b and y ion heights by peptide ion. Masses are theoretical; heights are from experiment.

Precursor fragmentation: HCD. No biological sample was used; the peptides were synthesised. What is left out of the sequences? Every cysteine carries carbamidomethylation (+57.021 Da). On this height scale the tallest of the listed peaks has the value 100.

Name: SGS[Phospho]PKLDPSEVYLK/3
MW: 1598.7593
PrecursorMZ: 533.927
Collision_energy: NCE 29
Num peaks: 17
145.061 19 b2
147.113 32 y1
260.197 24 y2
312.059 13 b3
383.163 28 b7^2
418.232 66 y7^2
423.260 35 y3
431.689 9 b8^2
522.329 47 y4
644.861 17 y11^2
650.291 6 b6
651.371 52 y5
738.403 56 y6
765.318 100 b7
835.456 47 y7
862.371 7 b8
1078.445 6 b10

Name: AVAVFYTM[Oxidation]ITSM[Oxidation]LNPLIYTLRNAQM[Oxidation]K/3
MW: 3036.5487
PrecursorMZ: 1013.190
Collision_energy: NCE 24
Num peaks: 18
171.113 1 b2
242.150 4 b3
341.218 3 b4
488.287 2 b5
651.350 2 b6
789.427 1 y13^2
845.969 2 y14^2
899.433 2 b8
919.487 2 y15^2
963.003 3 y16^2
1012.517 1 b9
1013.527 100 y17^2
1070.069 3 y18^2
1113.565 1 b10
1143.586 2 y19^2
1194.110 5 y20^2
1275.642 5 y21^2
1349.176 5 y22^2

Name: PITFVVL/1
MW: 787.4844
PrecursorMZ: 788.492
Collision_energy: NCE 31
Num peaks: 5
211.144 45 b2
312.192 95 b3
459.260 100 b4
558.329 74 b5
657.397 31 b6

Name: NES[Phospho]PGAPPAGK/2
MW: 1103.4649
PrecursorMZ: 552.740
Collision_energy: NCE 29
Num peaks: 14
147.113 7 y1
204.134 9 y2
244.093 14 b2
275.171 5 y3
347.698 21 y8^2
372.224 9 y4
411.091 17 b3
469.277 100 y5
540.314 14 y6
565.165 4 b5
597.336 11 y7
636.203 4 b6
694.388 65 y8
861.387 10 y9

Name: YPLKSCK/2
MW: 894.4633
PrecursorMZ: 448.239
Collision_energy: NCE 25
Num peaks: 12
147.113 8 y1
261.123 9 b2
307.143 1 y2
318.181 5 y5^2
366.707 100 y6^2
374.207 2 b3
394.175 8 y3
502.302 1 b4
522.270 13 y4
635.354 30 y5
732.407 31 y6
749.365 4 b6

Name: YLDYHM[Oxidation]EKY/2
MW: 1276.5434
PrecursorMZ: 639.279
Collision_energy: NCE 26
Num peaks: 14
182.081 25 y1
277.155 41 b2
310.176 19 y2
392.182 32 b3
443.692 11 y6^2
501.205 18 y7^2
548.742 20 b8^2
557.747 39 y8^2
586.254 19 y4
723.313 28 y5
886.376 32 y6
968.382 15 b7
1001.403 100 y7
1114.487 15 y8

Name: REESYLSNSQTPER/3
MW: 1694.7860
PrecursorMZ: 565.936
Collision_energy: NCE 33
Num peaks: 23
175.119 12 y1
201.111 4 y3^2
251.635 1 y4^2
286.151 2 b2
304.162 3 y2
389.690 2 b6^2
401.214 42 y3
415.194 6 b3
416.201 1 y7^2
433.206 5 b7^2
502.262 35 y4
533.744 5 b9^2
630.321 23 y5
665.289 100 b5
717.353 30 y6
761.344 1 b13^2
778.373 43 b6
831.396 19 y7
865.405 18 b7
918.428 24 y8
979.448 11 b8
1031.512 2 y9
1066.480 3 b9